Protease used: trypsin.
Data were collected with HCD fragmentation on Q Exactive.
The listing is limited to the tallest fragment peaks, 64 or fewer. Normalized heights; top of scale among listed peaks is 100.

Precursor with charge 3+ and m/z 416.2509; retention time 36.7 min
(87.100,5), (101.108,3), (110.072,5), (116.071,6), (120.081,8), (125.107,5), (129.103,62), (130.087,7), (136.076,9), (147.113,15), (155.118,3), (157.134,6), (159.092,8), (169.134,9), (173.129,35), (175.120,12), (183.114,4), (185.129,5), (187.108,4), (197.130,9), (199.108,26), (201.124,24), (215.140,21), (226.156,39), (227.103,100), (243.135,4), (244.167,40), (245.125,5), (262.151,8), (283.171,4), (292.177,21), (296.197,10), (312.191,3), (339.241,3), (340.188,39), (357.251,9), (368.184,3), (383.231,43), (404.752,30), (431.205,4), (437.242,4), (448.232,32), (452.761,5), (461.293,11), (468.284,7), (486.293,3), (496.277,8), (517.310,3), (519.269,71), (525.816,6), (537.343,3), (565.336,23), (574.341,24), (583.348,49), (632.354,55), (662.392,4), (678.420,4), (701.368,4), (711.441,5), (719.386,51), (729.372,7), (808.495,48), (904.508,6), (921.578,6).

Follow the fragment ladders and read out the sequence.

At charge 3+, a precursor m/z of 416.2509 gives a neutral mass of 1245.731 Da.

y-ion ladder, read starting at the C-terminus, from H2O plus a proton (19.018):
y1 147.113: +128.095 = K
y2 244.167: +97.054 = P
y3 357.251: +113.084 = L/I
y4 486.293: +129.042 = E
y5 583.348: +97.055 = P
y6 711.441: +128.093 = K
y7 808.495: +97.054 = P
y8 921.578: +113.083 = L/I
Last y ion to whole peptide (MH+): 325.16 = a stretch that the mass alone does not identify

That gives (325.16 Da)LPKPELPK; these steps do not settle the rest. Mass does not tell L from I, so L stands for either.

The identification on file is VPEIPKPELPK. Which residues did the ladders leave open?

VPE accounts for the 325.16 gap (calc. 325.164).
Peptide mass: 1245.733 Da (calculated).

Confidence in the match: 99%
Annotation: 129.103 [y(1)-H2O], 583.348 [y(5)], 808.495 [y(7)], 383.231 [y(10)^3], 244.167 [y(2)], 226.156 [y(2)-H2O], 340.188 [internal PEI], 404.752 [y(7)^2], 574.341 [y(10)^2], 565.336 [y(5)-H2O], 292.177 [y(5)^2], 147.113 [y(1)], 461.293 [y(8)^2], 169.134 [a(2)], 357.251 [y(3)], 197.130 [b(2)], 468.284 [y(4)-H2O], 130.087 [y(1)-NH3], 525.816 [y(9)^2], 921.578 [y(8)], 711.441 [y(6)], 283.171 [y(5)-H2O^2], 662.392 [internal PEIPKP], 437.242 [b(8)-NH3^2], 339.241 [y(3)-H2O], 486.293 [y(4)], 101.108 [K immonium]